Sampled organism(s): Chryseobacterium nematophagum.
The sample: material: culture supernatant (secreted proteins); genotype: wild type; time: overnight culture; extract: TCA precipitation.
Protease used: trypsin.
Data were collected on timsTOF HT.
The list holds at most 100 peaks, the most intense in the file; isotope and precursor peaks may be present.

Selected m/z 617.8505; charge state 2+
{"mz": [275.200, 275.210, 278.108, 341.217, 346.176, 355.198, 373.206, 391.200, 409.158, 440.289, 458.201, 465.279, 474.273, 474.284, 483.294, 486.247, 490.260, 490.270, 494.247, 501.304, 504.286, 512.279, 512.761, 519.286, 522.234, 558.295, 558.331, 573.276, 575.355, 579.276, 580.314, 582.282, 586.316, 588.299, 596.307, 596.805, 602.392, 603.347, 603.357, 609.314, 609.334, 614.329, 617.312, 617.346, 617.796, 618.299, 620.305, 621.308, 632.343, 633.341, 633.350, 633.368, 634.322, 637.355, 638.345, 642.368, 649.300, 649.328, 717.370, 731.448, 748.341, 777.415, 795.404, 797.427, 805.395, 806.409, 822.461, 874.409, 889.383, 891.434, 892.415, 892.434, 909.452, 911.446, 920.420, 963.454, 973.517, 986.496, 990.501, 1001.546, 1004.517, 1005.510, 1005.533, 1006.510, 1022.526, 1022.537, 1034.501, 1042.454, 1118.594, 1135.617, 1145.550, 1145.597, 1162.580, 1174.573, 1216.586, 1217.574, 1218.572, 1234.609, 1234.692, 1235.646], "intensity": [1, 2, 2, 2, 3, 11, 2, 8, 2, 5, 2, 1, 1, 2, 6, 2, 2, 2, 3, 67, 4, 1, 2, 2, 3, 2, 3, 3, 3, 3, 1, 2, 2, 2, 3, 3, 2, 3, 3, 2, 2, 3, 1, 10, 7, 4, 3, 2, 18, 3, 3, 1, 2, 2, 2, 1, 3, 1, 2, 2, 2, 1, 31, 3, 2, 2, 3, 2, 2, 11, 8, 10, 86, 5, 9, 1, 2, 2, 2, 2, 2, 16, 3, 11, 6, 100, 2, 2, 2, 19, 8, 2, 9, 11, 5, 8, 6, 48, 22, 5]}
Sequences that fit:
1. VIINYMPEKK	99%
Modified residues: none
Elemental formula: C57H95N13O15S
Matched intensity: 64%
Neutral mass: 1233.686 Da
Peak assignments:
275.210,y2
501.304,y4
632.343,y5
795.404,y6
909.452,y7
1022.537,y8
1135.617,y9
440.289,b4
603.347,b5
483.294,y4-H2O
614.329,y5-H2O
891.434,y7-H2O
892.415,y7-NH3
1004.517,y8-H2O
1005.510,y8-NH3
1118.594,y9-NH3
586.316,b5-NH3
717.370,b6-NH3
575.355,a5
609.334,prec-NH3(2+)
1234.692,prec
341.217,int(IIN)
355.198,int(PEK)
391.200,int(INY)
409.158,int(NYM)
504.286,int(IINY)
633.341,y5 isotope
633.350,y5 isotope
892.434,y7-H2O isotope
1006.510,y8-NH3 isotope